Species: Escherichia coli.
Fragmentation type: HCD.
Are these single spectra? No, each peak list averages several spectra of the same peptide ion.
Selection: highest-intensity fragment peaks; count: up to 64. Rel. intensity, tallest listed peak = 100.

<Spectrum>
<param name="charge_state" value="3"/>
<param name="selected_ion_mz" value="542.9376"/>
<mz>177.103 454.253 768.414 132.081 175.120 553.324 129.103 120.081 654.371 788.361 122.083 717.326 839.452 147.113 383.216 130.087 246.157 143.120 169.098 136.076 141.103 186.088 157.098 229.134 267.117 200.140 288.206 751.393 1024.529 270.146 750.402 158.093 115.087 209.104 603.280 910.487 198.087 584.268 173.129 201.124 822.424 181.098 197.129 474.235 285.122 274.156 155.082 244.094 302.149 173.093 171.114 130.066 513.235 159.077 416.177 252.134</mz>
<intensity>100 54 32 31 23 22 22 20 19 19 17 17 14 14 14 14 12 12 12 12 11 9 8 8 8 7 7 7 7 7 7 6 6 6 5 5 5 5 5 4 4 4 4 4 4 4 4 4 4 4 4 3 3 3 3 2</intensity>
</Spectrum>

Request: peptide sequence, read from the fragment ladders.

A precursor at m/z 542.9376 with charge 3+ means a neutral mass of 1625.791 Da.

Reading from the C-terminal end, the y series starts at water plus a proton (19.018):
y1 175.120: +156.102 = R
y2 246.157: +71.037 = A
y3 383.216: +137.059 = H
y4 454.253: +71.037 = A
y5 553.324: +99.071 = V
y6 654.371: +101.047 = T
y7 768.414: +114.043 = N
y8 839.452: +71.038 = A
y9 910.487: +71.035 = A
y10 1024.529: +114.042 = N
The whole peptide (MH+) lies 602.27 above the last y ion, matching an unread stretch

Start at 1.007 (a proton) and follow the b series from the N-terminus:
b ion 302.149: +301.142 = an unread stretch
b ion 474.235: +172.086 = a mass that would fit A + T
b ion 603.280: +129.045 = E
b ion 717.326: +114.046 = N
b ion 788.361: +71.035 = A

That gives [gap 301.142][gap 172.086]ENAANTVAHAR; these steps do not settle the rest.

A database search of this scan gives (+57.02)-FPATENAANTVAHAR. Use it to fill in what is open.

- (+57.02)-FP: calculated 301.143, observed 301.142
- AT: calculated 172.085, observed 172.086
The peptide's calculated mass is 1625.791 Da.

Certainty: 99%
Peak identities: 120.081 = immonium F, 141.103 = internal PA-CO, 143.120 = internal VA-CO, 155.082 = internal AT-H2O, 158.093 = y1-NH3, 169.098 = internal PA, 171.114 = internal VA, 173.093 = internal AT, 173.129 = internal TV-CO, 175.120 = y1, 177.103 = a1, 186.088 = internal NA, 201.124 = internal TV, 209.104 = internal AH, 244.094 = internal EN, 246.157 = y2, 252.134 = internal PAT-H2O, 270.146 = internal PAT, 274.156 = a2, 302.149 = b2, 383.216 = y3, 416.177 = internal ATEN, 454.253 = y4, 474.235 = b4, 513.235 = internal PATEN, 553.324 = y5, 584.268 = internal PATENA, 603.280 = b5, 654.371 = y6, 717.326 = b6, 750.402 = y7-H2O, 751.393 = y7-NH3, 768.414 = y7, 788.361 = b7, 822.424 = y8-NH3, 839.452 = y8, 910.487 = y9, 1024.529 = y10